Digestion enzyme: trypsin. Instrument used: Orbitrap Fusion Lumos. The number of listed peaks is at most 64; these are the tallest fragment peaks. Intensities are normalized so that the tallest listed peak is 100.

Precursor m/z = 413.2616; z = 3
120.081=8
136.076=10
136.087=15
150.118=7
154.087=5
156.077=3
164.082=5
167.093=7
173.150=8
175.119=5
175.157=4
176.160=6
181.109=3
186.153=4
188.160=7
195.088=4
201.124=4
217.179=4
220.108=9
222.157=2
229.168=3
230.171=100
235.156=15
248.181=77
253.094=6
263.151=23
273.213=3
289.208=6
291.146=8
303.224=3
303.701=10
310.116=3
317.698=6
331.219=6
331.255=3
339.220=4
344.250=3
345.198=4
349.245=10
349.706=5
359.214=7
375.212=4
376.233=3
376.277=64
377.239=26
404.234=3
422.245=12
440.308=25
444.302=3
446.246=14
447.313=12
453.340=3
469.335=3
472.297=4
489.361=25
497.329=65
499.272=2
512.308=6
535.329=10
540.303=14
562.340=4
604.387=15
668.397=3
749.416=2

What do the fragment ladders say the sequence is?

The uncharged mass of the precursor at m/z 413.2616 (3+) is 1236.763 Da.

y series, read from the C-terminus, starting from water plus a proton (19.018):
y1 376.277: +357.259 = K(+229.16)
y2 489.361: +113.084 = L/I
y3 604.387: +115.026 = D
Going from the last y ion to the whole peptide (MH+): 633.38 = a gap of unknown composition

For the b series, read from the N-terminus and start from a proton (1.007):
b2 440.308: +439.301 = possibly L/I + P, after taking off the terminal +229.16
b3 497.329: +57.021 = G
b5 749.416: +252.087 = possibly D + H
Remaining mass between the last b ion and MH+ - H2O: 470.34 = possibly K(+229.16) + L/I

Across the two ladders, b 497.329 to the complement of y 604.387: 137.06 = H

Sequence with mass gaps: (439.301 Da)GHDLK[TMT6plex]. Any L could be I.

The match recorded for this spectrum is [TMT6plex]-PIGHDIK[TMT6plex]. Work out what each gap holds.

[TMT6plex]-PI weighs 439.300, for the gap of 439.301.
The peptide's calculated mass is 1236.760 Da.

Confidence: high
Fragment matches:
230.171  whole tag
310.116  GHD internal
317.698  b4^2
375.212  b5^2
376.277  y1
440.308  b2
469.335  a3
489.361  y2
497.329  b3
604.387  y3
749.416  b5